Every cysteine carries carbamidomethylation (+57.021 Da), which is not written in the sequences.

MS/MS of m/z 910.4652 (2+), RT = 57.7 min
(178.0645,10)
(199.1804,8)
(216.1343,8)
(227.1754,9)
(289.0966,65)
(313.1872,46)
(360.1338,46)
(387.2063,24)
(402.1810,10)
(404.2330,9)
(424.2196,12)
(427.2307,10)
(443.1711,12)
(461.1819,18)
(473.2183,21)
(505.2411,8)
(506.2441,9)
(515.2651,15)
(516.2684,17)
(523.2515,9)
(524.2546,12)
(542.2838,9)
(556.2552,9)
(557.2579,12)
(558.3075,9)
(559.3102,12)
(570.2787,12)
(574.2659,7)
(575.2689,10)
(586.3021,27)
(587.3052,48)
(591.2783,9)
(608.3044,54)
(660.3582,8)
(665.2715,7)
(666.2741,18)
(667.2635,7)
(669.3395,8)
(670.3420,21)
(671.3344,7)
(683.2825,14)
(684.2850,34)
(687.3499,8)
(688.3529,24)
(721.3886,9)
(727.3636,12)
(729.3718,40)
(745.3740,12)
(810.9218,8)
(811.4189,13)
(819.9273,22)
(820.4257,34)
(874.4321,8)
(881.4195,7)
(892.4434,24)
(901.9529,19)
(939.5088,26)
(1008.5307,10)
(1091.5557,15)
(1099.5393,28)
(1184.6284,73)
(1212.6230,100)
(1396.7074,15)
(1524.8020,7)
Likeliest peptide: VNERVMPICLPSKNY
P(correct): 0.99
Alternative assignments: -
Bonds covered: 7 of 14
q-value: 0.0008
Residues whose order the peaks leave open: V1-M6, P7-I8, P11-S12
Ion assignments: 424.2196 y3 +KNY, 608.3044 y5 +PS, 721.3886 y6 +L, 881.4195 y7 +C, 1091.5557 y9 +PI, 729.3718 b6, 939.5088 b8 +PI, 1099.5393 b9 +C, 1212.6230 b10 +L, 1396.7074 b12 +PS, 1524.8020 b13 +K, 819.9273 b14(2+) +N, 591.2783 y5-NH3, 810.9218 b14-H2O(2+), 811.4189 b14-NH3(2+), 1184.6284 a10, 901.9529 precursor-NH3(2+), 313.1872 internal PSK, 387.2063 internal ICL, 427.2307 internal PSKN, 820.4257 b14(2+) isotope

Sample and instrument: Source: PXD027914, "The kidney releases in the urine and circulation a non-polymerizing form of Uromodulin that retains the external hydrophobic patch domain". The sample material stems from Homo sapiens. The sample: method: Orbitrap Fusion Lumos, chymotrypsin digest, EThcD. The protease here was chymotrypsin. Ion dissociation was performed by HCD.